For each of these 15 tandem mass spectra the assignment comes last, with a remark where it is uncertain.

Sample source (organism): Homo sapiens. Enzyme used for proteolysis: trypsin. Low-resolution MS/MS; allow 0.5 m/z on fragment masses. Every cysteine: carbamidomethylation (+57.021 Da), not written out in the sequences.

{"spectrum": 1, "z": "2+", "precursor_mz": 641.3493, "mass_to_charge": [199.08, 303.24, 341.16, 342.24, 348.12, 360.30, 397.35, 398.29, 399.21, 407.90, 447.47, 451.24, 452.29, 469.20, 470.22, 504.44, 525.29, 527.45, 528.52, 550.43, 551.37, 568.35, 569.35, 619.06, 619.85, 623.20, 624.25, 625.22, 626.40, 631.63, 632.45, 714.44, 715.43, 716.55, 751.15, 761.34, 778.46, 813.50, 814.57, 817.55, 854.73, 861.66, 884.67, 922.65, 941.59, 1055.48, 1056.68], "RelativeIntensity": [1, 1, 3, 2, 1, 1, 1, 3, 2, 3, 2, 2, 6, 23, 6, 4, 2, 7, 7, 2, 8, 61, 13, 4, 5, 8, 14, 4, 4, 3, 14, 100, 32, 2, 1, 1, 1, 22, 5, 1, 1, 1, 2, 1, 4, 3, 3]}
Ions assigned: b3+ (341.16); b4+ (398.29); b5-NH3+ (452.29); b5+ (469.20); b5+ M+1 (470.22); y5+ (504.44); y11++ (528.52); b6-H2O+ (550.43); b6-NH3+ (551.37); b6+ (568.35); b6+ M+1 (569.35); p-H2O++ (632.45); y7+ (714.44); y7+ M+1 (715.43); b8+ (778.46); y8+ (813.50); y8+ M+1 (814.57); y10+ (941.59); y11+ (1055.48)
Proposed peptides:
#1 (+26)-SLNGAVPLGSNAR | probable
PTMs: an acetaldehyde adduct on the N-terminus
Explained intensity: 80%

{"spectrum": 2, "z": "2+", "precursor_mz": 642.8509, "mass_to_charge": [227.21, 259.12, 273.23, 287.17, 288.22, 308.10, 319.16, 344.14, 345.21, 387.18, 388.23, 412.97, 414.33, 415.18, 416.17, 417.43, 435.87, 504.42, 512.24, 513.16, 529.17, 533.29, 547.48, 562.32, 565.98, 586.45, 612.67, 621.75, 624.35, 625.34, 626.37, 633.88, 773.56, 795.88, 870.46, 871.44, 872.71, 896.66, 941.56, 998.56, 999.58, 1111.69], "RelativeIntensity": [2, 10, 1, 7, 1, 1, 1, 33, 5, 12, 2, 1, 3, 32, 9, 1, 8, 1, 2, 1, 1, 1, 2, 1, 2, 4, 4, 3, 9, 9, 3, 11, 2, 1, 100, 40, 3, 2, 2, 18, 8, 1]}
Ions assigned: a2+ (259.12); b2+ (287.17); b3+ (344.14); a4+ or y7++ (387.18); b4+ (415.18); b4+ M+1 (416.17); y8++ (435.87); y5+ (547.48); b6-NH3+ (624.35); p-H2O++ (633.88); y8+ (870.46); y8+ M+1 (871.44); y9+ (941.56); y10+ (998.56); y10+ M+1 (999.58)
Proposed peptides:
#1 (+26)-LFGAPEPSTIAR | outside chance

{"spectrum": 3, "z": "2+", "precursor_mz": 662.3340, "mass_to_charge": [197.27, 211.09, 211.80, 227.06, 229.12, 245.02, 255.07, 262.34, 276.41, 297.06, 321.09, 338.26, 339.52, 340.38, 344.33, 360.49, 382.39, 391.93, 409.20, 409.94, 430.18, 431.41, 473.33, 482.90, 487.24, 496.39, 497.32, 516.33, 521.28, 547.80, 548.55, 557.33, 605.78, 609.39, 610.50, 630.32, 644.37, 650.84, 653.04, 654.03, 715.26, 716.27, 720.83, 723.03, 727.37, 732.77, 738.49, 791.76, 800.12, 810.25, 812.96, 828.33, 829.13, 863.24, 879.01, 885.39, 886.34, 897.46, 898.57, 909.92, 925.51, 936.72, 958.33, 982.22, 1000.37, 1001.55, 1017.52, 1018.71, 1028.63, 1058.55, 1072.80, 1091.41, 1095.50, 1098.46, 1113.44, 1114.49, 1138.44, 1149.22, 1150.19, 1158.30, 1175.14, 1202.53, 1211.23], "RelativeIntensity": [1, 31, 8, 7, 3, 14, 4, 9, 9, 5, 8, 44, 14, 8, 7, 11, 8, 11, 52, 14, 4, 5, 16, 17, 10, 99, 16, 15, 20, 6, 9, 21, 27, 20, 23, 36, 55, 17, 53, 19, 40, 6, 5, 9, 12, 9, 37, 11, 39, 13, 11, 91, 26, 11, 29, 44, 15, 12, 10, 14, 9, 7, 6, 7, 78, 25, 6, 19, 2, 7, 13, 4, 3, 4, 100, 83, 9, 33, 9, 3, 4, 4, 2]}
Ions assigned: b2+ (227.06); y2-NH3+ (321.09); y2+ (338.26); y3+ (409.20); y4+ (496.39); y4+ M+1 (497.32); y5+ (609.39); p-H2O++ (653.04); b6+ (715.26); b6+ M+1 (716.27); y6+ (738.49); b7+ (828.33); b7+ M+1 (829.13); b8-H2O+ (897.46)
Proposed peptides:
#1 (ac)-LALDMEISAYR | favoured

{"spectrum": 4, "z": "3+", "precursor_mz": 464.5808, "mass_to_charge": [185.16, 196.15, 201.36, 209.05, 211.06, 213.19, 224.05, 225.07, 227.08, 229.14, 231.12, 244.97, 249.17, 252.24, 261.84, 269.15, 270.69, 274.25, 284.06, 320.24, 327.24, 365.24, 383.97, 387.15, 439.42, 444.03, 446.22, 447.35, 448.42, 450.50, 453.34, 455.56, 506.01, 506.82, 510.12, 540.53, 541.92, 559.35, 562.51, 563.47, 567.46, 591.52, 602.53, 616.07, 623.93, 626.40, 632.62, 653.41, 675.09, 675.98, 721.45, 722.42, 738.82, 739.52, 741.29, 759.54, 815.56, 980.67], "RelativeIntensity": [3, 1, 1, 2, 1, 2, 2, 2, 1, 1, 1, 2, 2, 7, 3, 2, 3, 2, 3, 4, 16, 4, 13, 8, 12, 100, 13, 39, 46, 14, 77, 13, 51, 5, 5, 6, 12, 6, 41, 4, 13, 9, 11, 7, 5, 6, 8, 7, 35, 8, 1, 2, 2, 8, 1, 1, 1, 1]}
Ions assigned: b2-NH3+ (252.24); b2+ (269.15); y4++ (270.69); y5++ (327.24); b3-NH3+ (365.24); y6++ (383.97); y7-H2O++ (439.42); y7++ (448.42); y8++ (506.01); y4+ (540.53); y9++ (562.51); b5+ (626.40); y5+ (653.41); b6+ (739.52); b8+ (980.67)
Proposed peptides:
#1 (+26)-QNLDEILQQHK | favoured

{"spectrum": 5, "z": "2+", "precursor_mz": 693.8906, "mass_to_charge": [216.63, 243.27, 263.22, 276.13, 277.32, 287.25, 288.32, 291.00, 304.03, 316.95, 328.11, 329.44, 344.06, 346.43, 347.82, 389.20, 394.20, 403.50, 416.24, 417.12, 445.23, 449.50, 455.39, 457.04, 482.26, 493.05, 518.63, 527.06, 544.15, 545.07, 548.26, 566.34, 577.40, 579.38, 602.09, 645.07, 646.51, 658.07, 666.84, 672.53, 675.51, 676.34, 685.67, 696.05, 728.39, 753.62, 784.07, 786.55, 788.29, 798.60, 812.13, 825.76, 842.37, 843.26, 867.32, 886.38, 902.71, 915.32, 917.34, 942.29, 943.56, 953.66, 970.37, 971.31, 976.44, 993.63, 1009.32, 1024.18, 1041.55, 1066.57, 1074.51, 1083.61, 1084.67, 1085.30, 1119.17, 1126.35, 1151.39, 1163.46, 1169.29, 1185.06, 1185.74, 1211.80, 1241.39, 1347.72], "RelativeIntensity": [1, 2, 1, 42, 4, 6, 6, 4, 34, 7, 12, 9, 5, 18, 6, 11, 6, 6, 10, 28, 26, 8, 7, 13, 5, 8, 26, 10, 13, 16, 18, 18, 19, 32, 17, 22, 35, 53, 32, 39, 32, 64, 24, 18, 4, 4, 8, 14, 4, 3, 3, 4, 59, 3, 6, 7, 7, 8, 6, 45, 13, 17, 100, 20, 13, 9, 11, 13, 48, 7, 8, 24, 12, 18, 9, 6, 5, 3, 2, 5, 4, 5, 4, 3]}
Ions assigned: a2+ (276.13); b2+ (304.03); y3-H2O+ (328.11); a3+ (389.20); b3+ (417.12); y4+ (445.23); b4-H2O+ (527.06); b4+ (545.07); b5+ (602.09); y6+ (672.53); p-NH3++ (685.67); y8+ (842.37); y8+ M+1 (843.26); b8+ (942.29); y9+ (970.37); y9+ M+1 (971.31); b9+ (1041.55); y10-NH3+ (1066.57); y10+ (1083.61); y10+ M+1 (1084.67)
Proposed peptides:
#1 (+26)-NYIQGINLVQAK | probable
PTMs: an acetaldehyde adduct on the N-terminus
Explained intensity: 44%

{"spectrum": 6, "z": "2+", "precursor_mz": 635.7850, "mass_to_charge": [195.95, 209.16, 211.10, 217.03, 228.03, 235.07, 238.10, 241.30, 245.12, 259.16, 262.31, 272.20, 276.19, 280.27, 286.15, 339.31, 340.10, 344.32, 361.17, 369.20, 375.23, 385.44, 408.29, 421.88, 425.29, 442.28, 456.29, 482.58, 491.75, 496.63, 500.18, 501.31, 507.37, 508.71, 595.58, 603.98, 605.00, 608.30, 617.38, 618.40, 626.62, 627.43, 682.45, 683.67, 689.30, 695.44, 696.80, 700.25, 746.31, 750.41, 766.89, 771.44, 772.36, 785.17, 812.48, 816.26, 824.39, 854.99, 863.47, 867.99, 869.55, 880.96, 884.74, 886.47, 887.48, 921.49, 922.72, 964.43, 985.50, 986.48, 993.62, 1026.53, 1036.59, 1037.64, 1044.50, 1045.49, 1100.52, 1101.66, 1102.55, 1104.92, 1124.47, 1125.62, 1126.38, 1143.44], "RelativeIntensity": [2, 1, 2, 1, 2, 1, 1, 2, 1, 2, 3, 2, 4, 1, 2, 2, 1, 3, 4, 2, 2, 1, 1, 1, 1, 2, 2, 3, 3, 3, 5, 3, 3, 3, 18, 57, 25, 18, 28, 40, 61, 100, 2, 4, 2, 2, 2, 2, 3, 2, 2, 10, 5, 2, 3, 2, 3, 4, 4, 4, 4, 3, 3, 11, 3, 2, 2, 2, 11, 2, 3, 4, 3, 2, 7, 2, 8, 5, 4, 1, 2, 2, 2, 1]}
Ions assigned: b4+ (500.18); p-H2O++ (626.62); b6+ (700.25); y6+ (771.44); y6+ M+1 (772.36); b7+ (863.47); y7+ (886.47); y7+ M+1 (887.48); y8+ (985.50); y8+ M+1 (986.48); y9+ (1100.52); y9+ M+1 (1101.66); b9+ (1124.47); b9+ M+1 (1125.62)
Proposed peptides:
#1 (ac)-KDVDEAYM(ox)NK | favoured
#2 K(ac)DVDEAYM(ox)NK | outside chance
These differ only in where the modification sits.

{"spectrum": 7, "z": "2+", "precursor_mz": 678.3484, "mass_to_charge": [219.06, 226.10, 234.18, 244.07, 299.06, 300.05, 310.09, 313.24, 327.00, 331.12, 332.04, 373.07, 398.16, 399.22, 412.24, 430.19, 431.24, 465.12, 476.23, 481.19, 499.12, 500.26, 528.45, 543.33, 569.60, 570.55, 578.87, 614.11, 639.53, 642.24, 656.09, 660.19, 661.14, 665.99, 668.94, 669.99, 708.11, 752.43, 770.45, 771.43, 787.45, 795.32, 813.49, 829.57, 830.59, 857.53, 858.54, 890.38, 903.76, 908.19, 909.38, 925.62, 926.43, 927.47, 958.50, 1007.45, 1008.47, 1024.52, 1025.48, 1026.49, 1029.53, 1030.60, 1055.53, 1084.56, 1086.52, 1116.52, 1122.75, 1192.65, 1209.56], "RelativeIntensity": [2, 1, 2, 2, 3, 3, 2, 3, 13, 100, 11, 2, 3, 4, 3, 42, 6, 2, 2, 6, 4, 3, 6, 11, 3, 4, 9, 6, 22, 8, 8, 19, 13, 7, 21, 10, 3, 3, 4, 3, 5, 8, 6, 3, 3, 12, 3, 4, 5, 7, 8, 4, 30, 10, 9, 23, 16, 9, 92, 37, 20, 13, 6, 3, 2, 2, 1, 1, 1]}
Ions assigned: y2+ (234.18); a2+ (299.06); b2+ (327.00); y3+ (331.12); b3+ (398.16); y4-H2O+ (412.24); y4+ (430.19); y4+ M+1 (431.24); b4-H2O+ (481.19); b4+ (499.12); y5+ (543.33); y7-H2O+ (752.43); y7+ (770.45); b7-H2O+ (795.32); y8+ (857.53); y8+ M+1 (858.54); b8-NH3+ (909.38); b8+ (926.43); b8+ M+1 (927.47); y9+ (958.50); b9-H2O+ (1007.45); b9-H2O+ M+1 (1008.47); b9+ (1025.48); b9+ M+1 (1026.49); y10+ (1029.53); y10+ M+1 (1030.60); b11+ (1209.56)
Proposed peptides:
#1 YM(diox)ATSQVLVPSK | probable
PTMs: dioxidation on M2
Chemical formula: C59H98N14O20S
Explained intensity: 67%

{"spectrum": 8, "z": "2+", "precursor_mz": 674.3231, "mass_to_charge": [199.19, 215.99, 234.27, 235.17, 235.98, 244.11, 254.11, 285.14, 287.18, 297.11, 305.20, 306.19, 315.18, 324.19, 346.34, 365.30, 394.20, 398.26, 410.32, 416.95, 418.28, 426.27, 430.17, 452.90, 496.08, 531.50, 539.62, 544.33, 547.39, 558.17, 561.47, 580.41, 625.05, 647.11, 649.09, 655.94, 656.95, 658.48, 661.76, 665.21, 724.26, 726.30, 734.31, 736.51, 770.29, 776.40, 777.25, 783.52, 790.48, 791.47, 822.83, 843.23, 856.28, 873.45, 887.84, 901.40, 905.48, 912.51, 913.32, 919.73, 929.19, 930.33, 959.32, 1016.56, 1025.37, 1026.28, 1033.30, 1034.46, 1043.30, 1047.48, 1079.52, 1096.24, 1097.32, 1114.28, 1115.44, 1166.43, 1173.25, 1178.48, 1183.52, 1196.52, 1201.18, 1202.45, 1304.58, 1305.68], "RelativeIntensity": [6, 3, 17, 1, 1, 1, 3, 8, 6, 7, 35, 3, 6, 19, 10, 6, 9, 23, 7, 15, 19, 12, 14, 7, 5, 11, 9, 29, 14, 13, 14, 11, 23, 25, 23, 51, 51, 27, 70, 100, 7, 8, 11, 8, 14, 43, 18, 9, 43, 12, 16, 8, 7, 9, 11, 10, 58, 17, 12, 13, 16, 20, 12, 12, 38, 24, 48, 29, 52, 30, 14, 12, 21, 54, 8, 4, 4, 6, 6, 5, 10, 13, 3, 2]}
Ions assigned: y2+ (234.27); b4-H2O+ (297.11); y3+ (305.20); b4+ (315.18); y4+ (418.28); b5-NH3+ (426.27); y5+ (547.39); p-H2O++ (665.21); y7+ (776.40); y7+ M+1 (777.25); y8+ (905.48); b9+ (930.33); b10-H2O+ (1025.37); b10-H2O+ M+1 (1026.28); y9+ (1033.30); y9+ M+1 (1034.46); b10+ (1043.30); b12-H2O+ (1183.52)
Proposed peptides:
#1 GGGE(me)QETQELASK | probable
PTMs: methylation on E4
Chemical formula: C54H90N16O24
Explained intensity: 37%

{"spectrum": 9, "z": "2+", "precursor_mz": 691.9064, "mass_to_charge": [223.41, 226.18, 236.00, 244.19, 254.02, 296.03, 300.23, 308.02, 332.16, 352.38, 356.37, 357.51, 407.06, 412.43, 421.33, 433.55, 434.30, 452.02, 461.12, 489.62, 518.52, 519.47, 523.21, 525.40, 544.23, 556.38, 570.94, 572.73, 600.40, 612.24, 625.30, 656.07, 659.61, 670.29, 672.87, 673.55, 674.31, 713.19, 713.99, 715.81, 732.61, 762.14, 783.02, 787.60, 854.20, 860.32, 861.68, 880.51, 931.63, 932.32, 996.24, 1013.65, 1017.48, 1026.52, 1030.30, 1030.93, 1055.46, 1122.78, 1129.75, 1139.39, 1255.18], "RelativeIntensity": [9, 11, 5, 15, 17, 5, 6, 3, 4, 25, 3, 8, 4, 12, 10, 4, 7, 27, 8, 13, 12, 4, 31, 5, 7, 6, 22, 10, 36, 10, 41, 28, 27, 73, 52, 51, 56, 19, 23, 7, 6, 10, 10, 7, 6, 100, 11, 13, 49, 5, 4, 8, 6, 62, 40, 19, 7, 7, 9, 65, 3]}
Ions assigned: a2+ or y2-H2O+ (226.18); b2-H2O+ (236.00); y2+ (244.19); b2+ (254.02); b4-H2O+ (434.30); b4+ (452.02); b5+ (523.21); y10-H2O++ (556.38); y5+ (600.40); b6+ (670.29); y6+ (713.19); y7+ (860.32); b8-NH3+ (880.51); y8+ (931.63); b9+ (1026.52); y9+ (1030.30); y10+ (1129.75); b10+ (1139.39)
Proposed peptides:
#1 (+26)-LNVVAFLNELPK | favoured

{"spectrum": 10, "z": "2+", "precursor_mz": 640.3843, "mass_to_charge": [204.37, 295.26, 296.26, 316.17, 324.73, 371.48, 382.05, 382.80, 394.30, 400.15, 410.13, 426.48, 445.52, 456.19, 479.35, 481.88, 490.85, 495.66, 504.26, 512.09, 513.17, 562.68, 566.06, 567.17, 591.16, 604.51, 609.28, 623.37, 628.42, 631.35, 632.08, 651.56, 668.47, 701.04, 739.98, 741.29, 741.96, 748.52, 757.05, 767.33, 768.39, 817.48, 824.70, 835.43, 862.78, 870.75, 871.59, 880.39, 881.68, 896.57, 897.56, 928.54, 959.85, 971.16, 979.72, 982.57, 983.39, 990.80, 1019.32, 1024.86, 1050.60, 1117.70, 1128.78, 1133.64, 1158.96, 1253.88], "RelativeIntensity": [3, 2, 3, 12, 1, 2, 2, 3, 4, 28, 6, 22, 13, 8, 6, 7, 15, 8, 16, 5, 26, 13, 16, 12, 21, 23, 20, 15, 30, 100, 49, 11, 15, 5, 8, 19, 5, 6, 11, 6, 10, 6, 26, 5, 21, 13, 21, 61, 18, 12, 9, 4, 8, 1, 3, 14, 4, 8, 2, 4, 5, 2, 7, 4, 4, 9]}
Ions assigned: none made
Proposed peptides: none found

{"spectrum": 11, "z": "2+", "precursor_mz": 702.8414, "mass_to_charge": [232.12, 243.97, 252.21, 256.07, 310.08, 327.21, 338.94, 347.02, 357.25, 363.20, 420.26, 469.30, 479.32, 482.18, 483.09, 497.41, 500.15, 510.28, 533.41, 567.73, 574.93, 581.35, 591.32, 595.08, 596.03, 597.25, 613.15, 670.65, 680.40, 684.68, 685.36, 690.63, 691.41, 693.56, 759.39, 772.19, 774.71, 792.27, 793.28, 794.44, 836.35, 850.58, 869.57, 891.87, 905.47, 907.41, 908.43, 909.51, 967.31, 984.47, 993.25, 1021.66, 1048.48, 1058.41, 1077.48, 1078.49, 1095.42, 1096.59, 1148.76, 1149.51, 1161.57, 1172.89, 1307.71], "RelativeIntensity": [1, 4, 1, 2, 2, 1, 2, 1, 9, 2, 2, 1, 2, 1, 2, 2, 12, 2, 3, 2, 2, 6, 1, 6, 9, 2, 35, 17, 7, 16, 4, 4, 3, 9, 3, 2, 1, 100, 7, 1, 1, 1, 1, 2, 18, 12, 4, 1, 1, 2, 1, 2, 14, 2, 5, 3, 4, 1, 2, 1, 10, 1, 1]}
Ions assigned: b2+ (243.97); b3+ (357.25); b4-NH3+ (483.09); b4+ (500.15); y10++ (581.35); b5-H2O+ (595.08); b5-NH3+ (596.03); b5+ (613.15); p-H2O++ (693.56); y7+ (792.27); y7+ M+1 (793.28); y8+ (905.47); y9+ (1048.48); b9+ (1058.41); y10+ (1161.57)
Proposed peptides:
#1 NELE(me)IPGQYDGR | probable
PTMs: methylation on E4
Chemical formula: C60H93N17O22
Explained intensity: 63%

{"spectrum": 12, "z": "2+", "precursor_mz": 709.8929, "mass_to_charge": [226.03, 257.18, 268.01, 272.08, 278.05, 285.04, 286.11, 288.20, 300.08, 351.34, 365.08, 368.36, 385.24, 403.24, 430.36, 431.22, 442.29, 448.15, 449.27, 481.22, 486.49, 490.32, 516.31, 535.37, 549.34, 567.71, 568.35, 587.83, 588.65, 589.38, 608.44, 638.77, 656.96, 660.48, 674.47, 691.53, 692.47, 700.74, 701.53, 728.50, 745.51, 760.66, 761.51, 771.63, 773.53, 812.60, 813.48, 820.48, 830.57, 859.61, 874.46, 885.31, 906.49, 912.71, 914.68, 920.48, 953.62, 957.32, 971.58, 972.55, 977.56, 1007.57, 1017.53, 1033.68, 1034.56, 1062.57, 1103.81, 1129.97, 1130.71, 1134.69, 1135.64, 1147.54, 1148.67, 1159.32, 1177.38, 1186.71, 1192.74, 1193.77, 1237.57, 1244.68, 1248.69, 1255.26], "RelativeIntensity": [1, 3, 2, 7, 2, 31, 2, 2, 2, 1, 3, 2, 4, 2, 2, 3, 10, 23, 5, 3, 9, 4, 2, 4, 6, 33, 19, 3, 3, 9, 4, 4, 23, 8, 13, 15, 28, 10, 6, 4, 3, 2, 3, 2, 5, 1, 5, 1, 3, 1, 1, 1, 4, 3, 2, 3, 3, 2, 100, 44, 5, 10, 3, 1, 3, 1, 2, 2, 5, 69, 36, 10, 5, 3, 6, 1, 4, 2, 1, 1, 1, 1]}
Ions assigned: a3+ (257.18); b3-NH3+ (268.01); y2+ (272.08); b3+ (285.04); y3+ (385.24); b4-H2O+ (430.36); b4-NH3+ (431.22); y4+ (442.29); b4+ (448.15); b4+ M+1 (449.27); y9++ (486.49); y10++ (567.71); y5+ (589.38); y6+ (660.48); p-H2O++ (700.74); y7+ (761.51); b8-NH3+ (813.48); b8+ (830.57); y9-H2O+ (953.62); y9+ (971.58); y9+ M+1 (972.55); b9+ (977.56); b10-NH3+ (1017.53); b10+ (1034.56); b11-NH3+ (1130.71); y10+ (1134.69); y10+ M+1 (1135.64); b11+ (1147.54); b11+ M+1 (1148.67); b12+ (1244.68)
Proposed peptides:
#1 NGIYPLTAFGLPR | secure
PTMs: none
Chemical formula: C67H103N17O17
Explained intensity: 67%

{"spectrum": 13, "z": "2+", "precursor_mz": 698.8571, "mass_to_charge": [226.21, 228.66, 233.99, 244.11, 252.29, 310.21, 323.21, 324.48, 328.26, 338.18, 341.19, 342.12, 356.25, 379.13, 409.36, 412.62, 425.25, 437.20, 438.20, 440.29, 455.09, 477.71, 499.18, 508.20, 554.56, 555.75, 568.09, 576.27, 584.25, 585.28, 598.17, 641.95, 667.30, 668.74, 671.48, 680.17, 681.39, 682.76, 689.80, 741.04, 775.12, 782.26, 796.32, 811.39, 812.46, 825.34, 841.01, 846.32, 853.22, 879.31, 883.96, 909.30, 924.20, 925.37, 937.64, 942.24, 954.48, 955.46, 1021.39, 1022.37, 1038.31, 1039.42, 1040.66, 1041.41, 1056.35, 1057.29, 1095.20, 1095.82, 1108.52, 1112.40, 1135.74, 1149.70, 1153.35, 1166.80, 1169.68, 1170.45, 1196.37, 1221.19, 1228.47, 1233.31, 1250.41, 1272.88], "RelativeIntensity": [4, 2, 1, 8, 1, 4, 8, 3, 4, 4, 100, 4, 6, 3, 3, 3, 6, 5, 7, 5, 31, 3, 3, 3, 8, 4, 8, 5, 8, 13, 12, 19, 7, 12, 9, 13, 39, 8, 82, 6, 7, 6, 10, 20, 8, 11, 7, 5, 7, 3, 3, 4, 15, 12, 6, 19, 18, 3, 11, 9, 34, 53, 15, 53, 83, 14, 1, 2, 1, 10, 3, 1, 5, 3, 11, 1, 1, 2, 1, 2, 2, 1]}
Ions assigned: y2+ (244.11); y3-H2O+ (323.21); b5-H2O+ (338.18); y3+ (341.19); b5+ (356.25); b6-H2O+ (425.25); y4-H2O+ (437.20); y4-NH3+ (438.20); y4+ (455.09); y8++ (477.71); b7-H2O+ (568.09); y5+ (584.25); y11++ (585.28); y12++ (641.95); y6-NH3+ (680.17); p-H2O++ (689.80); b9-NH3+ (796.32); y7+ (811.39); y7+ M+1 (812.46); b10-H2O+ (924.20); b10+ (942.24); y8+ (954.48); y8+ M+1 (955.46); b11-H2O+ (1038.31); b11-NH3+ (1039.42); y9+ (1041.41); b11+ (1056.35); b11+ M+1 (1057.29); y10+ (1112.40); b12+ (1153.35); y11+ (1169.68); b13+ (1250.41)
Proposed peptides:
#1 GGIGASE(me)NLENPPK | favoured
#2 GGIGASENLE(me)NPPK | outside chance
These differ only in where the modification sits.

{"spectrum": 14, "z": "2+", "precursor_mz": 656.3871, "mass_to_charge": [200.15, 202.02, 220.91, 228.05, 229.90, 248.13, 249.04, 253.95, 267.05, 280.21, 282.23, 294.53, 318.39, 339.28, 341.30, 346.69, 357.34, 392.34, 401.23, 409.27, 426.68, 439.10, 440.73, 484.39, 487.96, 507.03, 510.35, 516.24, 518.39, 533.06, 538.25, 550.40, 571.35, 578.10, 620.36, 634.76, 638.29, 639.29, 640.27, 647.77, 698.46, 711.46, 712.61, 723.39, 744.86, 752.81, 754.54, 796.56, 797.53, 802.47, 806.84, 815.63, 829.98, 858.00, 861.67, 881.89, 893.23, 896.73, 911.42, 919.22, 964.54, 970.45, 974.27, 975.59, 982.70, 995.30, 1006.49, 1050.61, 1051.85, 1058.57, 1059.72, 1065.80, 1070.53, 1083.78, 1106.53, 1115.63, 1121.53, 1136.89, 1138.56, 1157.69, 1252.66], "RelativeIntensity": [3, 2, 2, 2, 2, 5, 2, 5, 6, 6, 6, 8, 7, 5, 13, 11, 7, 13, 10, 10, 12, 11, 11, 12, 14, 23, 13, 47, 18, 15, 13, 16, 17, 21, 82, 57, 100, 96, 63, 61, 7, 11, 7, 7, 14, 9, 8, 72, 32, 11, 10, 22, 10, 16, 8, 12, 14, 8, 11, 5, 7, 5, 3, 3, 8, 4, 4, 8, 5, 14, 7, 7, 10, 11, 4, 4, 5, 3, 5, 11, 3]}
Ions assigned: y2+ (248.13); b3+ (401.23); b4+ (516.24); b10++ (533.06); p-H2O++ (647.77); y8+ (796.56); y8+ M+1 (797.53); y9+ (911.42); y10+ (1058.57); y10+ M+1 (1059.72); y11+ (1157.69)
Proposed peptides:
#1 (+26)-KVFDPVPVGVTK | favoured

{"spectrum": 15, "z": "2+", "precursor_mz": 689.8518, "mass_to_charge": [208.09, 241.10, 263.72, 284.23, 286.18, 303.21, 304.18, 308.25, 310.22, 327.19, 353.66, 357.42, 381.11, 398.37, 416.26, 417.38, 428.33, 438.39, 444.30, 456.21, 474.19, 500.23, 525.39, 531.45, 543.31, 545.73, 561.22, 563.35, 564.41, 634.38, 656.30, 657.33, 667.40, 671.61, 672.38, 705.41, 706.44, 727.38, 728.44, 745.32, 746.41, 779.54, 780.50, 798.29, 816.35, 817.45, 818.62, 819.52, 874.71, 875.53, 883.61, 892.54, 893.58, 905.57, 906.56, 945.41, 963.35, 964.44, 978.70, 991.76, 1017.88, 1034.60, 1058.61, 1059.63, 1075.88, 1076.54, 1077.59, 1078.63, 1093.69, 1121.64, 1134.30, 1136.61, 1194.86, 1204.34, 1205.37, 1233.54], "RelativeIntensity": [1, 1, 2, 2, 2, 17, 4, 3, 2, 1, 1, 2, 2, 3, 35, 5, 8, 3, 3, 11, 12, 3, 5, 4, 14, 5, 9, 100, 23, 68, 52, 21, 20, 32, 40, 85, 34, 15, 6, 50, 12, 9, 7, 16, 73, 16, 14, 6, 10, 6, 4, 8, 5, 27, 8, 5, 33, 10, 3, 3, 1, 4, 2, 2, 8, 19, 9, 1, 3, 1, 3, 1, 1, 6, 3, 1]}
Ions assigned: y2-NH3+ (286.18); y2+ (303.21); y3+ (416.26); y3+ M+1 (417.38); y8-H2O++ (444.30); b5-H2O+ (456.21); b5+ (474.19); b6-H2O+ (543.31); b6+ (561.22); y4+ (563.35); y4+ M+1 (564.41); y5+ (634.38); b7-H2O+ (656.30); b7-H2O+ M+1 (657.33); y6+ (705.41); y6+ M+1 (706.44); b8-H2O+ (727.38); b8-H2O+ M+1 (728.44); b8+ (745.32); b8+ M+1 (746.41); b9-H2O+ (798.29); b9+ (816.35); b9+ M+1 (817.45); y8+ (905.57); y8+ M+1 (906.56); b10-H2O+ (945.41); b10+ (963.35); b10+ M+1 (964.44); y9+ (1034.60); b11-H2O+ (1058.61); b11+ (1076.54); b11+ M+1 (1077.59)
Proposed peptides:
#1 (ac)-AGSSESIAAFIQR | probable
PTMs: acetylation on the N-terminus
Chemical formula: C59H95N17O21
Explained intensity: 76%